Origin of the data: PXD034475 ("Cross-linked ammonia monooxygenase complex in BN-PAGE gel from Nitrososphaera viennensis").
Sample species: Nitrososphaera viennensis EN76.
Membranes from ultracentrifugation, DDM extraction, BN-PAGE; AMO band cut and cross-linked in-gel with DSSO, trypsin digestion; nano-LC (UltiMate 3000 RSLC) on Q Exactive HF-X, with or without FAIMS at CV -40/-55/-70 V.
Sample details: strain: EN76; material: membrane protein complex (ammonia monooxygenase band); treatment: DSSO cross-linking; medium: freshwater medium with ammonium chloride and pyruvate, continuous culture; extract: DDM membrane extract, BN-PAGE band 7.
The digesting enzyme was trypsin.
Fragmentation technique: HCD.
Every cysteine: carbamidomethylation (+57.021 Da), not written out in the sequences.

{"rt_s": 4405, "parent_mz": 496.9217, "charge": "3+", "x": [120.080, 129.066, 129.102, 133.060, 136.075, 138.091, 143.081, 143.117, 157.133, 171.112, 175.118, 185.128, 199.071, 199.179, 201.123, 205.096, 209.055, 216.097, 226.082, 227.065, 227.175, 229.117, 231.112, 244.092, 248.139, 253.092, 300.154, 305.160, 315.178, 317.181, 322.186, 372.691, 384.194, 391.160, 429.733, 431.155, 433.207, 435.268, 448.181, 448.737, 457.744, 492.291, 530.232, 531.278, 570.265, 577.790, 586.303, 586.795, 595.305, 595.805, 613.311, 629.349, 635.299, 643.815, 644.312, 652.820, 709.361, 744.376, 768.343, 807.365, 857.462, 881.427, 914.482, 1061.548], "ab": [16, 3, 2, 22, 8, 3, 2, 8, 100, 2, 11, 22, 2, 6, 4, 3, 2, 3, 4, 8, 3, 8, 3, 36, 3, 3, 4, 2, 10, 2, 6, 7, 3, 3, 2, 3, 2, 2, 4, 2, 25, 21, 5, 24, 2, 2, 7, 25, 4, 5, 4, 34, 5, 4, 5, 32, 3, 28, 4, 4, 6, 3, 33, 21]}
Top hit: ALDQFGIDHGLFR
ID confidence: very strong
Mods: none | Calculated monoisotopic mass: 1487.7521 Da | Error: -5.9 ppm | Explained intensity: 83% | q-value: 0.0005 | Neutral mass: 1487.743 Da | Stretches of unproven order: none
Fragment ions: 175.118 y1, 322.186 y2, 435.268 y3, 492.291 y4, 629.349 y5, 315.178 y5²⁺, 744.376 y6, 372.691 y6²⁺, 857.462 y7, 914.482 y8, 457.744 y8²⁺, 1061.548 y9, 531.278 y9²⁺, 595.305 y10²⁺, 652.820 y11²⁺, 709.361 y12²⁺, 185.128 b2, 300.154 b3, 305.160 y2-NH3, 448.737 y8-H2O²⁺, 586.303 y10-H2O²⁺, 586.795 y10-NH3²⁺, 643.815 y11-H2O²⁺, 644.312 y11-NH3²⁺, 157.133 a2, 143.117 internal-GI-CO, 171.112 internal-GI, 201.123 internal-LD-CO, 205.096 internal-FG, 216.097 internal-DQ-CO, 229.117 internal-LD, 244.092 internal-DQ, 253.092 internal-DH, 391.160 internal-DQF, 433.207 internal-FGID, 448.181 internal-DQFG, 120.080 Imm-F, 595.805 y10²⁺+i